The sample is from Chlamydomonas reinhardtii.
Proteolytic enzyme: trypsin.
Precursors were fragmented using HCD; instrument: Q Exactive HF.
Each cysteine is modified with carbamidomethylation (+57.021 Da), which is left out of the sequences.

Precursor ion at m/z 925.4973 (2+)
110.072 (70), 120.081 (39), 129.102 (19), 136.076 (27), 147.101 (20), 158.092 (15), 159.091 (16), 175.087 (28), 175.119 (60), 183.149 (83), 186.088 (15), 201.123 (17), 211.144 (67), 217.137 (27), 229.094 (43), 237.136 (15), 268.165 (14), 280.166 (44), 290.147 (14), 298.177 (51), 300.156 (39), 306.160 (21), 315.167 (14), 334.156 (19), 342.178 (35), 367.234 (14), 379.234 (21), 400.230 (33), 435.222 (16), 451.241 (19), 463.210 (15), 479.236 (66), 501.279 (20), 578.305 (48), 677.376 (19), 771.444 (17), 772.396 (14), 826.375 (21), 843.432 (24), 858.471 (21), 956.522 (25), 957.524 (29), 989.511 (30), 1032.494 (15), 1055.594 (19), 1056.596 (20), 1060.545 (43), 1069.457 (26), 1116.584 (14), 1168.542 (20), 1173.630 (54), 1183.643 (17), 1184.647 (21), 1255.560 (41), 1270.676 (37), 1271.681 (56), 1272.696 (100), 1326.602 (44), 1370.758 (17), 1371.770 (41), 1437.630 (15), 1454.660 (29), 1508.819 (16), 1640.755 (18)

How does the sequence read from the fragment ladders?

The 2+ precursor at m/z 925.4973 corresponds to a neutral mass of 1848.980 Da.

y series, read from the C-terminus, beginning at water plus a proton (19.018):
y1 175.119: +156.101 = R
y 771.444: +596.325 = a gap, not read here
y 858.471: +87.027 = S
y 989.511: +131.040 = M
y 1060.545: +71.034 = A
y 1173.630: +113.085 = L/I
y 1272.696: +99.066 = V
y 1371.770: +99.074 = V
y 1508.819: +137.049 = H
Delta mass, final y ion to intact peptide (MH+): 341.17 = a gap, not read here

b series, N-terminal end first, starting from the mass of a proton (1.007):
b2 229.094: +228.087 = a gap that could be M + P, or N + N
b3 342.178: +113.084 = L/I
b4 479.236: +137.058 = H
b5 578.305: +99.069 = V
b6 677.376: +99.071 = V

Partial sequence: {228.087}LHVVLAMS{596.325}R. L is written for L/I.

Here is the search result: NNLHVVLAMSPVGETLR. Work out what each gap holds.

228.087: NN, 228.086 by calculation
596.325: PVGETL, 596.317 by calculation
Its calculated mass is 1848.988 Da, and the precursor gives 1848.980.

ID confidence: good
Ions assigned: 110.07 = imm(H) | 158.09 = y1-NH3+ | 175.12 = y1+ | 229.09 = b2+ | 342.18 = b3+ | 451.24 = a4+ | 479.24 = b4+ | 578.31 = b5+ | 677.38 = b6+ | 771.44 = y7+ | 858.47 = y8+ | 989.51 = y9+ | 1060.55 = y10+ | 1173.63 = y11+ | 1272.70 = y12+ | 1371.77 = y13+ | 1508.82 = y14+